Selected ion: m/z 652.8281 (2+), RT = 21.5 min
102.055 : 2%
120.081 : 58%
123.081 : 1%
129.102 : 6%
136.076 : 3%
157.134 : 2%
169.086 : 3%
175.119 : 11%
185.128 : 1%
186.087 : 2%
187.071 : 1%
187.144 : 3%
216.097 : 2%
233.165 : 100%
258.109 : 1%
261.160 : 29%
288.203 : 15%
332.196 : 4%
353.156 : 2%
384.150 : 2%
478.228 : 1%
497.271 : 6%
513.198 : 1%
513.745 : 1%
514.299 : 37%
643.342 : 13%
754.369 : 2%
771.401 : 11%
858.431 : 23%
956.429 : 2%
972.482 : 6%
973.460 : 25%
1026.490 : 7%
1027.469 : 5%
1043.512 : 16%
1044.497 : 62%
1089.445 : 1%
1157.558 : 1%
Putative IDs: {"FIAN(deam)SQEPEIR": 0.99}
Formula: C57H89N15O20 | Theoretical neutral mass: 1303.6408 Da | Precursor mass error: +0.6 ppm | Backbone bonds with an ion: 8 of 10 | Source protein: Protein MENT (MENT, Q9BUN1) | Residues: 139-149 | Species: Homo sapiens | Neutral mass: 1303.642 Da | Order not fixed by the main ion series: F1-I2, P8-E9
Matched peaks: immonium E (102.055) | immonium F (120.081) | internal IA-CO (157.134) | y1 (175.119) | internal IA (185.128) | internal AN(deam) (187.071) | internal SQ (216.097) | a2 (233.165) | internal QE (258.109) | b2 (261.160) | y2 (288.203) | b3 (332.196) | y8-H2O++ (478.228) | y4-NH3 (497.271) | y9-H2O++ (513.745) | y4 (514.299) | y5 (643.342) | y6-NH3 (754.369) | y6 (771.401) | y7 (858.431) | y8-NH3 (956.429) | y8 (973.460) | y9-H2O (1026.490) | y9-NH3 (1027.469) | y9 (1044.497)

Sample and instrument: The material is from Homo sapiens. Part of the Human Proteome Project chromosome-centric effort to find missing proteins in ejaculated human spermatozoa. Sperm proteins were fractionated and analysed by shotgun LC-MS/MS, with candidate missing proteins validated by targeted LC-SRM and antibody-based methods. The sample: material: ejaculated spermatozoa. Cleaved with trypsin. Fragmented using HCD.